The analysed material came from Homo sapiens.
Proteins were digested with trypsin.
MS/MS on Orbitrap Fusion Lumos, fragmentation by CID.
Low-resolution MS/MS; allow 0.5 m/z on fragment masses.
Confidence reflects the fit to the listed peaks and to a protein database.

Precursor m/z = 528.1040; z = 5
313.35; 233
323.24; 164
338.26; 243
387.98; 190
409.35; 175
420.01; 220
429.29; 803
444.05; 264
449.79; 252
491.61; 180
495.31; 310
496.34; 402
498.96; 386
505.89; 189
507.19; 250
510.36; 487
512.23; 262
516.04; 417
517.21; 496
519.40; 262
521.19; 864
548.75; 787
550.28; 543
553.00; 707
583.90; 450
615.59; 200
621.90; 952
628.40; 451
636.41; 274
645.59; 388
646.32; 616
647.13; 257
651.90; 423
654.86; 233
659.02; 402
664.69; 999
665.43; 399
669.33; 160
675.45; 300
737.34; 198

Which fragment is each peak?
y10+++ 621.90; b2 429.29; y7++ 646.32; y8+++ 550.28; y9+++ 583.90; b7++ 495.31; y4 675.45; b8+++ 449.79; y4++ 338.26; b11+++ 654.86; b5++ 387.98; b4++ 323.24

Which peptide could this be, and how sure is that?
{"AK(+229.16)SEENTK(+229.16)EEK(+229.16)PDSK(+229.16)": 0.95}

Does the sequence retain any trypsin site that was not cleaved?
No cut occurred after K2 and K8, so the count is 2.

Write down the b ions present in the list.
b2, b4, b5, b7, b8 and b11.